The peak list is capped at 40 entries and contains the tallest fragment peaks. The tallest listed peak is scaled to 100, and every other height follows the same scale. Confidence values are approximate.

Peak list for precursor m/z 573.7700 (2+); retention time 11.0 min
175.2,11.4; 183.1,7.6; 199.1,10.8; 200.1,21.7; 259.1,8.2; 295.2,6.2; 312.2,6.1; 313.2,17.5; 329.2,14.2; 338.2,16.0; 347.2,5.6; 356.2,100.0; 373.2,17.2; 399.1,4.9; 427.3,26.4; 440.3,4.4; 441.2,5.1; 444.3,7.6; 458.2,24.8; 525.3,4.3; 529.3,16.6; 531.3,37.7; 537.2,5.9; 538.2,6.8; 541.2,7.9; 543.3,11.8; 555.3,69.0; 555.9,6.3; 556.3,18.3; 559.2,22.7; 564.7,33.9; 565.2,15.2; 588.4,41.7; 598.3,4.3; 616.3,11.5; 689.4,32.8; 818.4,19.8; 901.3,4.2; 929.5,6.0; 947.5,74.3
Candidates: {"AQEETGPSTAR": "99%"}
Mods: none
Chemical formula: C45H75N15O20
Precursor mass error: -5.1 ppm
Share of listed intensity explained: 55%
Organism: Prymnesium parvum
Neutral mass: 1145.525 Da
Stretches of unproven order: P7-S8
Identified fragments: 175.2: y1, 183.1: b2-NH3, 200.1: b2, 312.2: b3-NH3, 329.2: b3, 347.2: y3, 440.3: b4-H2O, 441.2: b4-NH3, 458.2: b4, 529.3: y10-H2O^2, 531.3: y5, 538.2: y10^2, 541.2: b5-H2O, 559.2: b5, 564.7: prec-H2O^2, 588.4: y6, 598.3: b6-H2O, 616.3: b6, 689.4: y7, 818.4: y8, 901.3: b9, 929.5: y9-H2O, 947.5: y9

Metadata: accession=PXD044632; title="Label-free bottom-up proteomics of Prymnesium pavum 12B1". Derived from Prymnesium parvum. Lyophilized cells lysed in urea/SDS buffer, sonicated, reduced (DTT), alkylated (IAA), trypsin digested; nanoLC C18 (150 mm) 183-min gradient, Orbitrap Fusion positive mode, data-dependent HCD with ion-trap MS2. Enzyme used for proteolysis: trypsin. The fragmentation method was CID, and the measurements were made on Orbitrap Fusion. Fragment m/z values are accurate only to about 0.5.